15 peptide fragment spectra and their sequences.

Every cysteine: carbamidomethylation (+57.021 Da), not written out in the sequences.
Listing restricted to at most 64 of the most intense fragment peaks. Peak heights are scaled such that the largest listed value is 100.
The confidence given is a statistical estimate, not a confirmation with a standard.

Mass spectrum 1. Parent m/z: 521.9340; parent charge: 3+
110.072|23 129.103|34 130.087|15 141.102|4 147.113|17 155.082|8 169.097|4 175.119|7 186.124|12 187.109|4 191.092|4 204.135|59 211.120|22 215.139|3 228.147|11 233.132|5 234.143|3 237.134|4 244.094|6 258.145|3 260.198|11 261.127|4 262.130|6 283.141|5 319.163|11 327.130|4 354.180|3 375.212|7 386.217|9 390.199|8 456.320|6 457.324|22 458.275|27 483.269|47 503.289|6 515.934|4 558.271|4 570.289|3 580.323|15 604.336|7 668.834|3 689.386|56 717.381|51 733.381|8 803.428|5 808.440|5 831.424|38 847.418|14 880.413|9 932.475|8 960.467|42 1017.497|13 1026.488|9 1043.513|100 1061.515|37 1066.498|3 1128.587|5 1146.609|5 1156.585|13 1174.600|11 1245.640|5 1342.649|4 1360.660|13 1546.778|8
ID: ARPTGPHNETLADGK
Posterior probability: 99%
PTMs: none; Mass error: +0.0 ppm; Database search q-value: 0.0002; Residues whose order the peaks leave open: A1-R2, P3-G5
Annotation: 110.072 [immonium H] | 129.103 [y1-H2O] | 130.087 [y1-NH3] | 147.113 [y1] | 155.082 [GP internal] | 186.124 [y2-H2O] | 187.109 [y2-NH3] | 204.135 [y2] | 211.120 [b2-NH3] | 215.139 [TL internal] | 228.147 [b2] | 233.132 [b5-H2O(2+)] | 244.094 [NE internal] | 319.163 [y3] | 390.199 [y4] | 483.269 [b5] | 503.289 [y5] | 515.934 [parent-H2O(3+)] | 580.323 [b6] | 604.336 [y6] | 668.834 [y13(2+)] | 689.386 [a7] | 717.381 [b7] | 733.381 [y7] | 803.428 [a8] | 831.424 [b8] | 847.418 [y8] | 932.475 [a9] | 960.467 [b9] | 1043.513 [b10-H2O] | 1061.515 [b10] | 1146.609 [a11] | 1156.585 [b11-H2O] | 1174.600 [b11] | 1245.640 [b12] | 1342.649 [b13-H2O] | 1360.660 [b13]

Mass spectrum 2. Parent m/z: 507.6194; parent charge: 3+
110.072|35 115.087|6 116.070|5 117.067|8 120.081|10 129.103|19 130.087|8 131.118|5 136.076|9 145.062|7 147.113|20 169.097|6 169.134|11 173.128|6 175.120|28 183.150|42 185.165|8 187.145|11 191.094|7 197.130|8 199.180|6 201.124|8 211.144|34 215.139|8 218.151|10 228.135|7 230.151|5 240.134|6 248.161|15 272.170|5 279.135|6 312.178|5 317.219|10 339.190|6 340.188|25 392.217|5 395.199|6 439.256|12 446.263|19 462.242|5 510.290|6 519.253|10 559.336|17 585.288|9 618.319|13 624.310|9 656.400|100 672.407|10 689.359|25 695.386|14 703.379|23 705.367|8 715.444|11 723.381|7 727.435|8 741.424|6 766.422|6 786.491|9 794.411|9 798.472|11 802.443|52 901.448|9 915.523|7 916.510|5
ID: GSLQHTVAAPIEVAK
Posterior probability: 99%
PTMs: none; Mass error: +0.3 ppm; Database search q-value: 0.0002; Residues whose order the peaks leave open: G1-S2, L3-T6, P10-I11
Annotation: 110.072 [immonium H] | 117.067 [a2] | 129.103 [y1-H2O] | 130.087 [y1-NH3] | 145.062 [b2] | 147.113 [y1] | 201.124 [y2-NH3] | 218.151 [y2] | 230.151 [a3] | 240.134 [b3-H2O] | 317.219 [y3] | 340.188 [PIE internal] | 439.256 [PIEV internal] | 446.263 [y4] | 510.290 [PIEVA internal] | 624.310 [b6] | 656.400 [y6] | 695.386 [a7] | 705.367 [b7-H2O] | 723.381 [b7] | 727.435 [y7] | 766.422 [a8] | 794.411 [b8] | 798.472 [y8]

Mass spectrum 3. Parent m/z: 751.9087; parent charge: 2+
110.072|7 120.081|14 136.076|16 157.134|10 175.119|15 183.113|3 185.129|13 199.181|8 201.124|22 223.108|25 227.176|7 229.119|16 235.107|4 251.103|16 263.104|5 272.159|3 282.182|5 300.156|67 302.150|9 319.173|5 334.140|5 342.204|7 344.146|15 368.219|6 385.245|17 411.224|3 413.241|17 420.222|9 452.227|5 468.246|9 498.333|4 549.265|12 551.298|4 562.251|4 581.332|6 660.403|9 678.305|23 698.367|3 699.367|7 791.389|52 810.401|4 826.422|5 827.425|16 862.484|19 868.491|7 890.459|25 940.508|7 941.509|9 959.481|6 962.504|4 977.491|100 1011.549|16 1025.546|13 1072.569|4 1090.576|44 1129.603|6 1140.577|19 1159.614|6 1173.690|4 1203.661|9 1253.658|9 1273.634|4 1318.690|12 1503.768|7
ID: LADLLSVLEETSGR
Posterior probability: 99%
PTMs: none; Mass error: +2.7 ppm; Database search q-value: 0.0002; Residues whose order the peaks leave open: L1-A2, S12-G13
Annotation: 157.134 [a2] | 175.119 [y1] | 183.113 [LS-H2O internal] | 185.129 [b2] | 199.181 [LL-CO internal] | 201.124 [LS internal] | 227.176 [LL internal] | 229.119 [DL internal] | 272.159 [a3] | 300.156 [b3] | 302.150 [y3-NH3] | 319.173 [y3] | 342.204 [DLL internal] | 385.245 [a4] | 413.241 [b4] | 420.222 [y4] | 549.265 [y5] | 678.305 [y6] | 791.389 [y7] | 890.459 [y8] | 959.481 [y9-H2O] | 977.491 [y9] | 1072.569 [y10-H2O] | 1090.576 [y10] | 1203.661 [y11] | 1253.658 [b12-H2O] | 1318.690 [y12]

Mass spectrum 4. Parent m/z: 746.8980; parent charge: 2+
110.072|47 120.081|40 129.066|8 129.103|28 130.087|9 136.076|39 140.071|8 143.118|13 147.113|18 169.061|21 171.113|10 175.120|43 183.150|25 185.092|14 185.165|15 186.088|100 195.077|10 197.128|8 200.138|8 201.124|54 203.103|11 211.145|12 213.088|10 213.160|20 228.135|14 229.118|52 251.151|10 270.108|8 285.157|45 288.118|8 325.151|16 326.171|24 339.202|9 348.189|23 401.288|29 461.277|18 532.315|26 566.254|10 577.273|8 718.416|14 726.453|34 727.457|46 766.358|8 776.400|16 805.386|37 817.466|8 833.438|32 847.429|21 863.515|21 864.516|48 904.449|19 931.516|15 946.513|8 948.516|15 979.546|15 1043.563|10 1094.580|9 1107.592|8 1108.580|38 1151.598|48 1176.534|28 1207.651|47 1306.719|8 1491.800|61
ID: DLIGYNSELEIVK
Posterior probability: 99%
PTMs: none; Mass error: -0.4 ppm; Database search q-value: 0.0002; Residues whose order the peaks leave open: D1-L2, S7-V12
Annotation: 129.103 [y1-H2O] | 130.087 [y1-NH3] | 136.076 [immonium Y] | 147.113 [y1] | 201.124 [a2] | 229.118 [b2] | 817.466 [y7] | 931.516 [y8] | 1094.580 [y9] | 1151.598 [y10]

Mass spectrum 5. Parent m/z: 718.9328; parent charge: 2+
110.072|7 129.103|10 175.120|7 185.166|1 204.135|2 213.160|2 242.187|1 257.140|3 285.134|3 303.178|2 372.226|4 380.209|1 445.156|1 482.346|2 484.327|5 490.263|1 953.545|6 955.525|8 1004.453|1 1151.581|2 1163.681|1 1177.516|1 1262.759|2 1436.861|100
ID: VLLRPSGTEPLVR
Posterior probability: 90%
PTMs: none; Mass error: -0.0 ppm; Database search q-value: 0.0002; Residues whose order the peaks leave open: V1-L2, L3-R4, P5-E9, P10-L11
Annotation: 175.120 [y1] | 185.166 [a2] | 213.160 [b2] | 482.346 [b4] | 484.327 [y4] | 953.545 [b9] | 955.525 [y9] | 1163.681 [b11] | 1262.759 [b12] | 1436.861 [parent]

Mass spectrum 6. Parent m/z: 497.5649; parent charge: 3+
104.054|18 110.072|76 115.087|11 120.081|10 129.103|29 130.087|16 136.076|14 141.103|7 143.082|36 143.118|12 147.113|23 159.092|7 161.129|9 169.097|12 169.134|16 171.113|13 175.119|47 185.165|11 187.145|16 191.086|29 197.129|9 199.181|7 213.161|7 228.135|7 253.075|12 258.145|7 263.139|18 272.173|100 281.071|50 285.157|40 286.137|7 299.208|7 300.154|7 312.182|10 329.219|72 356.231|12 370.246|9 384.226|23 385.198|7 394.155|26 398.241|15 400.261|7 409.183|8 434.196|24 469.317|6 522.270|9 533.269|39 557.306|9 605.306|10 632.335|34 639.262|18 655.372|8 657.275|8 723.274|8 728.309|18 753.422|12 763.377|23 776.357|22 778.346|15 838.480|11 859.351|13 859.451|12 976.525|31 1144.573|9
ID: GHGGFNSAMVVSGRD
Posterior probability: 90%
PTMs: none; Mass error: -0.2 ppm; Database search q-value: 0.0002; Residues whose order the peaks leave open: G1-S7, S12-D15
Annotation: 104.054 [immonium M] | 110.072 [immonium H] | 120.081 [immonium F] | 434.196 [y4] | 533.269 [y5] | 632.335 [y6] | 639.262 [b7-H2O] | 657.275 [b7] | 728.309 [b8] | 763.377 [y7] | 859.351 [b9]

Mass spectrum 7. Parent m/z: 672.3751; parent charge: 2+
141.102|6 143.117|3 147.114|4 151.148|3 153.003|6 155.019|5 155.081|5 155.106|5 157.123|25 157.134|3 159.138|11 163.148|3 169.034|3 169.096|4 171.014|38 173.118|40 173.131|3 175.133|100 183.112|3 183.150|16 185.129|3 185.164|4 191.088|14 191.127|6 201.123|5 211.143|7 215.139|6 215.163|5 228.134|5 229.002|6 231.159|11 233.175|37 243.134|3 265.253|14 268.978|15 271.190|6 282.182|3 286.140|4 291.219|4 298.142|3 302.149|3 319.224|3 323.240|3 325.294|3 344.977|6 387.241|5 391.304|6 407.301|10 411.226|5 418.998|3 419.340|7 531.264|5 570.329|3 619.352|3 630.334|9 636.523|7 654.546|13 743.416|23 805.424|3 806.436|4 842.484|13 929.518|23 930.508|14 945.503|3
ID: FGPLSVLVNNAGR
Posterior probability: 90%
PTMs: none; Mass error: -0.1 ppm; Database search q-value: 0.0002; Residues whose order the peaks leave open: F1-G2, N9-R13
Annotation: 302.149 [b3] | 531.264 [y5] | 570.329 [y11(2+)] | 630.334 [y6] | 743.416 [y7] | 842.484 [y8] | 929.518 [y9]

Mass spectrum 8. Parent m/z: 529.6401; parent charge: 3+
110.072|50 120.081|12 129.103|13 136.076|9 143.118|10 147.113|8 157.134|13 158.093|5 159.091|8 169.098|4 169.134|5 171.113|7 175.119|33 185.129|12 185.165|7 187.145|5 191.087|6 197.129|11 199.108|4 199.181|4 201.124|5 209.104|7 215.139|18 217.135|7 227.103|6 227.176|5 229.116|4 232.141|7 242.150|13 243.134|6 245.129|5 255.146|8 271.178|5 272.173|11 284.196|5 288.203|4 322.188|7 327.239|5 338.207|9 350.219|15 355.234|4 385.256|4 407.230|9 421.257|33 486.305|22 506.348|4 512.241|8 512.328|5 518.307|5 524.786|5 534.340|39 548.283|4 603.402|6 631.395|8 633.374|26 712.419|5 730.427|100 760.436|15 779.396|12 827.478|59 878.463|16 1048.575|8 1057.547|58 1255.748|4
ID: LVHALPEPPFTLPR
Posterior probability: 99%
PTMs: none; Mass error: +0.3 ppm; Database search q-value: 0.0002; Residues whose order the peaks leave open: L1-H3
Annotation: 110.072 [immonium H] | 120.081 [immonium F] | 157.134 [AL-CO internal] | 158.093 [y1-NH3] | 175.119 [y1] | 185.129 [AL internal] | 185.165 [a2] | 187.145 [TL-CO internal] | 197.129 [TL-H2O internal] | 199.108 [PE-CO internal] | 209.104 [HA internal] | 215.139 [TL internal] | 217.135 [PF-CO internal] | 227.103 [PE internal] | 245.129 [PF internal] | 255.146 [y2-NH3] | 272.173 [y2] | 322.188 [HAL internal] | 350.219 [b3] | 385.256 [y3] | 421.257 [b4] | 486.305 [y4] | 506.348 [a5] | 534.340 [b5] | 603.402 [a6] | 631.395 [b6] | 633.374 [y5] | 712.419 [y6-H2O] | 730.427 [y6] | 760.436 [b7] | 827.478 [y7]

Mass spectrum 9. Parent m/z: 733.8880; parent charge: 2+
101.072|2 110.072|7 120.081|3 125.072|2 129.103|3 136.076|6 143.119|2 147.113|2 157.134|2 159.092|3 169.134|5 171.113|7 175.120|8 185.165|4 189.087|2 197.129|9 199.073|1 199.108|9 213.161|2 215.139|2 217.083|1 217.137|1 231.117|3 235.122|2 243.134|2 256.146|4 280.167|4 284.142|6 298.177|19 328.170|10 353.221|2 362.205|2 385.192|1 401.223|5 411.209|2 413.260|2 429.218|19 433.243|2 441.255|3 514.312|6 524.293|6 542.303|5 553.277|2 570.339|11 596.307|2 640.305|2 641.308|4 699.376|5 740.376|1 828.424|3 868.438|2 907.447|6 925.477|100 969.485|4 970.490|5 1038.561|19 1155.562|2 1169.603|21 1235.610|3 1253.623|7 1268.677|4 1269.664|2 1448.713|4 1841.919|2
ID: TPVMLPEEGPLAGR
Posterior probability: 99%
PTMs: none; Mass error: +1.1 ppm; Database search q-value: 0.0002; Residues whose order the peaks leave open: T1-P2, G9-G13
Annotation: 169.134 [PV-CO internal] | 171.113 [a2] | 175.120 [y1] | 197.129 [PV internal] | 199.108 [b2] | 231.117 [VM internal] | 280.167 [b3-H2O] | 298.177 [b3] | 328.170 [PVM internal] | 401.223 [a4] | 411.209 [b4-H2O] | 429.218 [b4] | 441.255 [PVML internal] | 524.293 [b5-H2O] | 542.303 [b5] | 570.339 [y6] | 699.376 [y7] | 828.424 [y8] | 925.477 [y9] | 1038.561 [y10] | 1169.603 [y11] | 1268.677 [y12]

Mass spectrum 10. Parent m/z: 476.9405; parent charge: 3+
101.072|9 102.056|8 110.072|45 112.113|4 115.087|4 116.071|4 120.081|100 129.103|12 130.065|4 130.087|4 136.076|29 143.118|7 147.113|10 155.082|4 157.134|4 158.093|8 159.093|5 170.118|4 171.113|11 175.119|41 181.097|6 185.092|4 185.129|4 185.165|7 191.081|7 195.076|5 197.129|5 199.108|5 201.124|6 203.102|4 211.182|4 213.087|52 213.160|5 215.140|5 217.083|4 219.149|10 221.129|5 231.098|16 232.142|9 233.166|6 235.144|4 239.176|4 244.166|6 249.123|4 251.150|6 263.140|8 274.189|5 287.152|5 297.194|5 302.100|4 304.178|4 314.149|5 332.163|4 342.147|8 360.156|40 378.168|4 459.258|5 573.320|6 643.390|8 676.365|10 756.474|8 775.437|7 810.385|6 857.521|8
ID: LGLAADLVGHHLGR
Posterior probability: 90%
PTMs: none; Mass error: -0.0 ppm; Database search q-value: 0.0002; Residues whose order the peaks leave open: L1-G2, A4-L7, G9-L12
Annotation: 110.072 [immonium H] | 143.118 [a2] | 158.093 [y1-NH3] | 171.113 [b2] | 175.119 [y1] | 232.142 [y2] | 573.320 [y11(2+)] | 676.365 [y6] | 775.437 [y7]

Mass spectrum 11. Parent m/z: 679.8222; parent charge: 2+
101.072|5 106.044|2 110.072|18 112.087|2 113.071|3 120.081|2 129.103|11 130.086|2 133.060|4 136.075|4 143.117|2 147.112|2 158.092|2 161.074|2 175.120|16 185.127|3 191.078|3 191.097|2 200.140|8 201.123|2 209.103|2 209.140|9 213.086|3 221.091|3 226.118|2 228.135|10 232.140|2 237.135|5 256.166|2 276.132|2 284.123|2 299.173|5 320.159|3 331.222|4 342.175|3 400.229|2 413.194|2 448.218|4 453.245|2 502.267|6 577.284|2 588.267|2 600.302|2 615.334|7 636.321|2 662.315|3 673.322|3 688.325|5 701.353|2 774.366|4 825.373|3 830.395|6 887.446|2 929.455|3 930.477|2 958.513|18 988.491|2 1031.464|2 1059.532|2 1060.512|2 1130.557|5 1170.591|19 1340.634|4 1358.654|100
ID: GSGPMVETPEQAR
Posterior probability: 90%
PTMs: none; Mass error: +0.2 ppm; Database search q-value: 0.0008; Residues whose order the peaks leave open: G1-P4, P9-A12
Annotation: 101.072 [immonium Q] | 112.087 [immonium R-NH3] | 158.092 [y1-NH3] | 175.120 [y1] | 342.175 [y6-H2O(2+)] | 600.302 [y5] | 701.353 [y6] | 830.395 [y7] | 929.455 [y8] | 1060.512 [y9]

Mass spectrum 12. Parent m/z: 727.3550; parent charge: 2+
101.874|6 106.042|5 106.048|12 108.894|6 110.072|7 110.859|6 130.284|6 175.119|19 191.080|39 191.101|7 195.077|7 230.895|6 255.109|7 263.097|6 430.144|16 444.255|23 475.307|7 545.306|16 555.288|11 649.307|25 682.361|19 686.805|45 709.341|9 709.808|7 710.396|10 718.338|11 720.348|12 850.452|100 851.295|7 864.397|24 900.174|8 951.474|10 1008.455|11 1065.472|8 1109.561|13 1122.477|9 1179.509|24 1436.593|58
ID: ETNGTTPAHTPTAR
Posterior probability: 90%
PTMs: none; Mass error: -0.2 ppm; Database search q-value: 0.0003; Residues whose order the peaks leave open: E1-N3, G4-T6, P7-A8, P11-A13
Annotation: 110.072 [immonium H] | 175.119 [y1] | 444.255 [y4] | 545.306 [y5] | 555.288 [y11(2+)] | 682.361 [y6] | 850.452 [y8] | 1109.561 [y11]

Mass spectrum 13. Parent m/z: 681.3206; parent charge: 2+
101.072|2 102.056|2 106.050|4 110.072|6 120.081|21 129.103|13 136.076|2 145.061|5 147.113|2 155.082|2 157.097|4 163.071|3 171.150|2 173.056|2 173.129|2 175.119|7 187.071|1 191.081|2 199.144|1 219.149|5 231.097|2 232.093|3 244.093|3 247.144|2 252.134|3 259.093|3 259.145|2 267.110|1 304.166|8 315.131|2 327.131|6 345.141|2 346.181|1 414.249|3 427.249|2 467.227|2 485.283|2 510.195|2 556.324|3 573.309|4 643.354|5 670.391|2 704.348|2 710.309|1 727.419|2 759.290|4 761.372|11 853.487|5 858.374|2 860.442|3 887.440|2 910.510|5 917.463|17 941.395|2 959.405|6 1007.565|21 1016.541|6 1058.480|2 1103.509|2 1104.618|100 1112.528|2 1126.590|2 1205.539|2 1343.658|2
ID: GVFVTVHEGGESGS
Posterior probability: 99%
PTMs: none; Mass error: +0.5 ppm; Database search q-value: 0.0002; Residues whose order the peaks leave open: G1-V2, T5-V6, H7-E11
Annotation: 102.056 [immonium E] | 106.050 [y1] | 110.072 [immonium H] | 120.081 [immonium F] | 129.103 [a2] | 145.061 [y2-H2O] | 157.097 [b2] | 163.071 [y2] | 232.093 [y3-H2O] | 244.093 [EGG internal] | 304.166 [b3] | 467.227 [TVHE internal] | 759.290 [y8] | 941.395 [y10-H2O] | 959.405 [y10] | 1058.480 [y11] | 1112.528 [b11] | 1205.539 [y12]

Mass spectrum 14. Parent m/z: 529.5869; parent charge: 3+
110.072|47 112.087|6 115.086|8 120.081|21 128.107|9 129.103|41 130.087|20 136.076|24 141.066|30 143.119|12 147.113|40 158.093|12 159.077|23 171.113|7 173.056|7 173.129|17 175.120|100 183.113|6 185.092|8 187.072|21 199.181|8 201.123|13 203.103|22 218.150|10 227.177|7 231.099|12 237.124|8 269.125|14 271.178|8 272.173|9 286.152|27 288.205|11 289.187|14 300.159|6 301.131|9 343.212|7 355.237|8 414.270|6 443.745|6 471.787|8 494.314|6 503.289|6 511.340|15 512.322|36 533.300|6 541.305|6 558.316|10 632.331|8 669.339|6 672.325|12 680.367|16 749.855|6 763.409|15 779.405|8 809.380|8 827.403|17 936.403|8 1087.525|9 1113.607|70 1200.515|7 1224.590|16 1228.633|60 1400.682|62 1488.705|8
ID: ADGDDGGLTVEERPR
Posterior probability: 95%
PTMs: none; Mass error: +3.6 ppm; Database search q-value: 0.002; Residues whose order the peaks leave open: A1-D2, G3-D4, G6-L8, T9-R13
Annotation: 112.087 [immonium R-NH3] | 158.093 [y1-NH3] | 159.077 [a2] | 175.120 [y1] | 187.072 [b2] | 272.173 [y2] | 443.745 [y7(2+)] | 669.339 [y5-NH3] | 1113.607 [y10] | 1228.633 [y11] | 1400.682 [y13]

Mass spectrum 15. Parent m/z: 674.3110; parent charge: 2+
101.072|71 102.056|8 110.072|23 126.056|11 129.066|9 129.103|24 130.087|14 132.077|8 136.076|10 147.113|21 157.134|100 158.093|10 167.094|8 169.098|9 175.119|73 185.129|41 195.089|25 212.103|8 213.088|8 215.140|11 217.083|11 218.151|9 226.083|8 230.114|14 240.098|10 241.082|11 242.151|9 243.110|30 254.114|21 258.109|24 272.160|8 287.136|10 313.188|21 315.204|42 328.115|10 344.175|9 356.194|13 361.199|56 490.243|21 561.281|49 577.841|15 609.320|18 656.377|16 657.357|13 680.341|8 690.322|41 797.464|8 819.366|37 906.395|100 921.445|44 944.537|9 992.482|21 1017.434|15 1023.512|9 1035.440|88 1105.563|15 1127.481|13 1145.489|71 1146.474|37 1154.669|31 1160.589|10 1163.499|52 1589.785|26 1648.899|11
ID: AIQESEEAEWR
Posterior probability: 99%
PTMs: none; Mass error: -2.1 ppm; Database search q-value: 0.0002; Residues whose order the peaks leave open: A1-I2
Annotation: 101.072 [immonium Q] | 102.056 [immonium E] | 157.134 [a2] | 158.093 [y1-NH3] | 175.119 [y1] | 185.129 [b2] | 217.083 [ES internal] | 230.114 [QE-CO internal] | 240.098 [QE-H2O internal] | 242.151 [IQ internal] | 258.109 [QE internal] | 313.188 [b3] | 344.175 [y2-NH3] | 361.199 [y2] | 490.243 [y3] | 561.281 [y4] | 690.322 [y5] | 819.366 [y6] | 906.395 [y7] | 1017.434 [y8-H2O] | 1035.440 [y8] | 1145.489 [y9-H2O] | 1146.474 [y9-NH3] | 1163.499 [y9]

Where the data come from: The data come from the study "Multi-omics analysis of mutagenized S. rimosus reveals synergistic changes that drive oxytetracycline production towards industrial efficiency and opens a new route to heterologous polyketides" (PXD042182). This sample is of Streptomyces rimosus subsp. rimosus origin. Digestion enzyme: trypsin. What were the spectra measured on? Q Exactive HF. Peaks come from MaxQuant's processed lists, in which most multiply charged fragments are given as 1+.